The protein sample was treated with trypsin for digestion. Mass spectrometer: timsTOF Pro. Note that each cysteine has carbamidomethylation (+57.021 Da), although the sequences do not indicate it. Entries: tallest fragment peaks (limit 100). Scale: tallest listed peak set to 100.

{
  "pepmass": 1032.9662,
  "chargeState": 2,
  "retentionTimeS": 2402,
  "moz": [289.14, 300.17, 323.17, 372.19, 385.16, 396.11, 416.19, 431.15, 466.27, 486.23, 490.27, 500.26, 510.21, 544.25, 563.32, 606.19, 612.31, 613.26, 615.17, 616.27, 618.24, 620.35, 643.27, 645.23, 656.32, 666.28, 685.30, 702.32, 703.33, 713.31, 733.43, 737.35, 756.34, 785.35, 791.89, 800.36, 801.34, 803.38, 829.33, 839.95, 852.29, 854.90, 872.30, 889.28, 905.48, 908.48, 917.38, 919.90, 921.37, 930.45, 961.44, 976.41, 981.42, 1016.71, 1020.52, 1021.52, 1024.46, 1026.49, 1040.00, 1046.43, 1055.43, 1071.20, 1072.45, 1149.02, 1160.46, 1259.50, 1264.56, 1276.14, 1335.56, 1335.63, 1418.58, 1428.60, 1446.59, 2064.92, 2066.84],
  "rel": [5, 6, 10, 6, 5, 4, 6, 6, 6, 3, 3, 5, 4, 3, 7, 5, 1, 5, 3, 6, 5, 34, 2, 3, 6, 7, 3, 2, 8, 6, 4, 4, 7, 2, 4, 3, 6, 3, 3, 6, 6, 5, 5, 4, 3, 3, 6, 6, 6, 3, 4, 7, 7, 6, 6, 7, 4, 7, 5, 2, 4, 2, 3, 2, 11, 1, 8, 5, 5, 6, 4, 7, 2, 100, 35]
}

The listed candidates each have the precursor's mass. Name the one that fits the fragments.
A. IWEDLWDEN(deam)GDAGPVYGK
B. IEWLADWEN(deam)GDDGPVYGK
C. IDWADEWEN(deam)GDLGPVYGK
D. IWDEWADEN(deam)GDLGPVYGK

Pick D, IWDEWADEN(deam)GDLGPVYGK. Match counts for b and y ions: 7 for A, 4 for B, 10 for C and 12 for D.

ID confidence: good
Interpreted peaks: 300.17 (b2), 466.27 (y4), 544.25 (b4), 563.32 (y5), 620.35 (y6), 733.43 (y7), 905.48 (y9), 976.41 (y17++), 1020.52 (y10), 1021.52 (y10 iso1), 1024.46 (prec-NH3++), 1160.46 (b9), 1264.56 (y12), 1335.63 (y13), 2064.92 (prec)